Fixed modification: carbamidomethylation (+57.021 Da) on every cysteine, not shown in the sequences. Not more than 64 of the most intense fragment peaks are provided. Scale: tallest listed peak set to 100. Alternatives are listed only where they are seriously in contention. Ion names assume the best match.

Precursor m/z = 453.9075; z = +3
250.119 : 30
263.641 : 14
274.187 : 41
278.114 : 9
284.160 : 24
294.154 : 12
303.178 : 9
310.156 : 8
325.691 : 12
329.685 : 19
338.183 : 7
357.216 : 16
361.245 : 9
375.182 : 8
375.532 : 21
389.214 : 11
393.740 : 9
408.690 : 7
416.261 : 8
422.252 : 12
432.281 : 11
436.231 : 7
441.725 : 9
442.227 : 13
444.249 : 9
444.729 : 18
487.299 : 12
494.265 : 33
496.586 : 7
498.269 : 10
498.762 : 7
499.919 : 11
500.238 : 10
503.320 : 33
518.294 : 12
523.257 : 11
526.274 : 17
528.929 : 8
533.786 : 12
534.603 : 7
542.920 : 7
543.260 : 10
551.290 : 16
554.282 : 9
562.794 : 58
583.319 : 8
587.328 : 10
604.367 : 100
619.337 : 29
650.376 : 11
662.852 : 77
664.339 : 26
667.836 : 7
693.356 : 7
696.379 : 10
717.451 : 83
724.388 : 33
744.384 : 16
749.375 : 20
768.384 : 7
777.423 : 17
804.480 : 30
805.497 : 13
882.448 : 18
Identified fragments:
274.187 → y2
389.214 → y3
526.274 → y4
263.641 → y4++
696.379 → y6
882.448 → y8
441.725 → y8++
498.269 → y9++
533.786 → y10++
583.319 → y11++
294.154 → b3
664.339 → b7
Assignment: GHVALGEGLHDVR (confidence 0.99)
Theoretical neutral mass: 1358.7055 Da | Precursor mass error: -3.5 ppm | Cleavages seen: 8 of 12 | From protein: DUF2169 domain-containing protein (MXAN_7132, Q1CWH8) | Neutral mass: 1358.701 Da | Residues whose order the peaks leave open: G1-H2, G6-E7, G8-L9, V12-R13
Probably co-isolated: TSLTAAITK [z=2] - y3 361.245, y4 432.281, y5 503.320, y6 604.367, y7 717.451, y8 804.480

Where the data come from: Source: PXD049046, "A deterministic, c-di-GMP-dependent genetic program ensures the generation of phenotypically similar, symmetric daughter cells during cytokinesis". Source species: Myxococcus xanthus. Digest: trypsin. The instrument was Orbitrap Exploris 480, and the fragmentation method was HCD.